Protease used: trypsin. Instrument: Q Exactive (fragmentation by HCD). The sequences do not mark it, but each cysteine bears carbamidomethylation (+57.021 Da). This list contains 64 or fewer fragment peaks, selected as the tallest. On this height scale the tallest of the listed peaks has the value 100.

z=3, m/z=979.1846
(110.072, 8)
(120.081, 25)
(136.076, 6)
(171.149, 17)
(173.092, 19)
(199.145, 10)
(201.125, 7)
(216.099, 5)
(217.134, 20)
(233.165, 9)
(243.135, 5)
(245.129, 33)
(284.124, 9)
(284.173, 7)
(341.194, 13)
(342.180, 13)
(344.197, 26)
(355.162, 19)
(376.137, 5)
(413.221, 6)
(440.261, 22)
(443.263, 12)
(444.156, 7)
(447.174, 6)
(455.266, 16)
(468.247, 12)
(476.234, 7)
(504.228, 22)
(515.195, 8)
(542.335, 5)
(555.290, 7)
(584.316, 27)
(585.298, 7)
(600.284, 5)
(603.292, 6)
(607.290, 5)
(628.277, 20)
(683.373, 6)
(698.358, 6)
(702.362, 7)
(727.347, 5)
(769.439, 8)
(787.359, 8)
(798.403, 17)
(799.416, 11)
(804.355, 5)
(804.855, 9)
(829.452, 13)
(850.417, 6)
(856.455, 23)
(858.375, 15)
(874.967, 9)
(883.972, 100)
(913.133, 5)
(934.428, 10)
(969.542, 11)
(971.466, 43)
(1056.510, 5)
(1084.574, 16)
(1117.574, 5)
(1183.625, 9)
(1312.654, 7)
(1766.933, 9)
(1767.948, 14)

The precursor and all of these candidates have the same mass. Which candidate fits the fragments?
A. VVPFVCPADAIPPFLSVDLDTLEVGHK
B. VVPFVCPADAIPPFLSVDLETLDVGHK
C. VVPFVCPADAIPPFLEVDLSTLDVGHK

Result: C, VVPFVCPADAIPPFLEVDLSTLDVGHK. Matching b and y ions: 13 for A, 14 for B and 18 for C.

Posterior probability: 99%
Marked peaks: 284.173 (y2) | 341.194 (y3) | 440.261 (y4) | 555.290 (y5) | 856.455 (y8) | 969.542 (y9) | 1084.574 (y10) | 1183.625 (y11) | 1312.654 (y12) | 1766.933 (y16) | 883.972 (y16^2) | 1117.574 (y21^2) | 913.133 (y25^3) | 199.145 (b2) | 443.263 (b4) | 542.335 (b5) | 702.362 (b6) | 799.416 (b7) | 1056.510 (b10) | 874.967 (y16-H2O^2) | 171.149 (a2) | 201.125 (LS internal) | 217.134 (PF-CO internal) | 243.135 (LE internal) | 245.129 (PF internal) | 284.124 (PAD internal) | 342.180 (PPF internal) | 344.197 (VPF internal) | 355.162 (PADA internal) | 444.156 (CPAD internal) | 455.266 (IPPF internal) | 468.247 (PADAI internal) | 504.228 (PFVC internal) | 683.373 (PPFLEV internal) | 110.072 (Imm-H) | 120.081 (Imm-F) | 1767.948 (y16 M+1)